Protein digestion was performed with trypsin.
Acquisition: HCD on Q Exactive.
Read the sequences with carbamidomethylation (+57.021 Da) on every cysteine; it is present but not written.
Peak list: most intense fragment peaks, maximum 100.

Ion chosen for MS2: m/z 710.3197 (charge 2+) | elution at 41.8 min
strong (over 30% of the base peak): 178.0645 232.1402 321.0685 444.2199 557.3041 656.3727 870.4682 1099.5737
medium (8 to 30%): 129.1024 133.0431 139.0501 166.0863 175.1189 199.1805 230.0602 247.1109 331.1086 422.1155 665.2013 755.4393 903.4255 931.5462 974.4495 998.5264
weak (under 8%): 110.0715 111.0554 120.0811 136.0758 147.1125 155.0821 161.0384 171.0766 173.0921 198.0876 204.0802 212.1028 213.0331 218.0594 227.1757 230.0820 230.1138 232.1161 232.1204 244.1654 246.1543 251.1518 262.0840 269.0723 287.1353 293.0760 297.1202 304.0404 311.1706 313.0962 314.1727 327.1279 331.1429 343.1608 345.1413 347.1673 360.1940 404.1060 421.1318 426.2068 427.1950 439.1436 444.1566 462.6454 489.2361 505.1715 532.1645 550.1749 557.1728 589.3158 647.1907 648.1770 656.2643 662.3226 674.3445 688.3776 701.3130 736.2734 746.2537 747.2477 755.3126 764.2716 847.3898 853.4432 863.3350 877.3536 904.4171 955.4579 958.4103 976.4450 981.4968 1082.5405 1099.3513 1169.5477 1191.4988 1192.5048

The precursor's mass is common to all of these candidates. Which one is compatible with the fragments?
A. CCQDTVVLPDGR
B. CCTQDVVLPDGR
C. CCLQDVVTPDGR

It is B, CCTQDVVLPDGR.

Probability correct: 99%
Ions assigned: 175.1189 [y1+], 232.1402 [y2+], 347.1673 [y3+], 444.2199 [y4+], 557.3041 [y5+], 656.3727 [y6+], 755.4393 [y7+], 870.4682 [y8+], 998.5264 [y9+], 1099.5737 [y10+], 321.0685 [b2+], 422.1155 [b3+], 550.1749 [b4+], 665.2013 [b5+], 764.2716 [b6+], 863.3350 [b7+], 426.2068 [y4-H2O+], 427.1950 [y4-NH3+], 853.4432 [y8-NH3+], 981.4968 [y9-NH3+], 1082.5405 [y10-NH3+], 404.1060 [b3-H2O+], 532.1645 [b4-H2O+], 647.1907 [b5-H2O+], 648.1770 [b5-NH3+], 746.2537 [b6-H2O+], 747.2477 [b6-NH3+], 958.4103 [b8-H2O+], 133.0431 [a1+], 293.0760 [a2+], 736.2734 [a6+], 701.3130 [precursor-H2O++], 212.1028 [internal TQ-H2O], 230.1138 [internal TQ], 262.0840 [internal CT], 314.1727 [internal DVV], 327.1279 [internal TQD-H2O], 343.1608 [internal QDV], 345.1413 [internal TQD], 505.1715 [internal CTQD]